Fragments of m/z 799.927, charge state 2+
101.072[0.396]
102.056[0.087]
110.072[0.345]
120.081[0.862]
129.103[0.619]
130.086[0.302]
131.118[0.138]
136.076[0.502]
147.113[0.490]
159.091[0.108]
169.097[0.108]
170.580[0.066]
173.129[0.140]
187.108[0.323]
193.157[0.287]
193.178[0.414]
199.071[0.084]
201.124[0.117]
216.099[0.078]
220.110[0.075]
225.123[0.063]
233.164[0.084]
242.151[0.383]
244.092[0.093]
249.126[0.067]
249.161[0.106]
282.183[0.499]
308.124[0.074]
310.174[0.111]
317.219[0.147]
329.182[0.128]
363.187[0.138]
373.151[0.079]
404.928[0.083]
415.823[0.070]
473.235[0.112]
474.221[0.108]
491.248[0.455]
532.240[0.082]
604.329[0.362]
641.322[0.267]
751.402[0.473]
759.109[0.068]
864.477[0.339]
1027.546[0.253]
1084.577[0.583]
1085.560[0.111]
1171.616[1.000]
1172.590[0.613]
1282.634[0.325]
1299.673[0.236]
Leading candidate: VSLQSGYLFIQTDK, probability 99%
PTMs: none; Cleavages seen: 11 of 13; From protein: Complement C3 (C3, P01024); Protein positions: 123-136; Measured neutral mass: 1597.839 Da; Order not shown by the fragments: V1-S2, T12-D13
Fragment assignments:
m/z 1171.616: y10+
m/z 120.081: imm(F)
m/z 129.103: y1-H2O+
m/z 1084.577: y9+
m/z 136.076: imm(Y)
m/z 282.183: b3-H2O+
m/z 147.113: y1+
m/z 751.402: y6+
m/z 491.248: y4+
m/z 101.072: imm(Q)
m/z 242.151: int LQ
m/z 604.329: y5+
m/z 864.477: y7+
m/z 1282.634: y11-NH3+
m/z 187.108: b2+
m/z 130.086: y1-NH3+
m/z 641.322: y11-H2O++
m/z 1027.546: y8+
m/z 1299.673: y11+
m/z 173.129: int SL-CO
m/z 363.187: y3+
m/z 329.182: int SLQ
m/z 201.124: int SL
m/z 473.235: y4-H2O+
m/z 169.097: b2-H2O+
m/z 474.221: y4-NH3+
m/z 216.099: int QS
m/z 308.124: int SGY

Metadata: Sample species: Homo sapiens. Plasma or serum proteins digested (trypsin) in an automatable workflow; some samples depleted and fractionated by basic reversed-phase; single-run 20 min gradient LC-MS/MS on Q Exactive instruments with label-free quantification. The sample: material: serum. Frag. method: HCD.